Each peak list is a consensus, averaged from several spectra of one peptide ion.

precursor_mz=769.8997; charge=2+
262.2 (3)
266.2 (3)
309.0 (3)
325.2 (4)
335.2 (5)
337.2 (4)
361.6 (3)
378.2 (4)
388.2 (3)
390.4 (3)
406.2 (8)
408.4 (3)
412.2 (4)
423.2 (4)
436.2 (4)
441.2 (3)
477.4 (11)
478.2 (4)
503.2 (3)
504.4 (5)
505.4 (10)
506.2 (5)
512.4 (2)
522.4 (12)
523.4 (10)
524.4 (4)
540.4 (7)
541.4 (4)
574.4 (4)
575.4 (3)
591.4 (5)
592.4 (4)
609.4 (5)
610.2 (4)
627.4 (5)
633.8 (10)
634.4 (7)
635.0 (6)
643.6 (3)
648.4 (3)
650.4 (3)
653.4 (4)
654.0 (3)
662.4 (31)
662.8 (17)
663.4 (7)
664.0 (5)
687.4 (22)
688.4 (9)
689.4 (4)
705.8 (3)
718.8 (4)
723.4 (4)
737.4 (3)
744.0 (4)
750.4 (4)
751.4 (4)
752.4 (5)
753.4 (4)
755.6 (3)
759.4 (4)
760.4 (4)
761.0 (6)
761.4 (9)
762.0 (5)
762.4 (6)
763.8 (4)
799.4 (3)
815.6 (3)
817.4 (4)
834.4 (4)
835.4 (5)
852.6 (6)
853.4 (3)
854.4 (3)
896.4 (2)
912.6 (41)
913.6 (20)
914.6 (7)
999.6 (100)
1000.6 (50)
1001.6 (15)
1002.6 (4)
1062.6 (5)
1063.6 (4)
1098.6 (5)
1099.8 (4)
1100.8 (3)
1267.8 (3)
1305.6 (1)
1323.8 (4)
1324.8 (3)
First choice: SQGPAVSPQPISQSR (confidence 99%)
Mods: none; Share of listed intensity explained: 55%; Bonds covered: 10 of 14; Order not shown by the fragments: S1-Q2, P4-A5, P10-I11, S14-R15
Ions assigned: 262.2 -> y(2), 390.4 -> y(3), 423.2 -> b(5)-H2O, 477.4 -> y(4), 478.2 -> y(4) isotope, 512.4 -> a(6), 522.4 -> b(6)-H2O, 540.4 -> b(6), 609.4 -> b(7)-H2O, 627.4 -> b(7), 633.8 -> y(12) 2+, 662.4 -> y(13) 2+, 687.4 -> y(6), 688.4 -> y(6) isotope, 815.6 -> y(7), 835.4 -> b(9)-NH3, 852.6 -> b(9), 853.4 -> b(9) isotope, 912.6 -> y(8), 913.6 -> y(8) isotope, 999.6 -> y(9), 1000.6 -> y(9) isotope, 1062.6 -> b(11), 1063.6 -> b(11) isotope, 1098.6 -> y(10), 1323.8 -> y(13), 1324.8 -> y(13) isotope

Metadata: The sample analysed here came from Danio rerio. Ions fragmented via CID. Fragment tolerance: 0.5 m/z.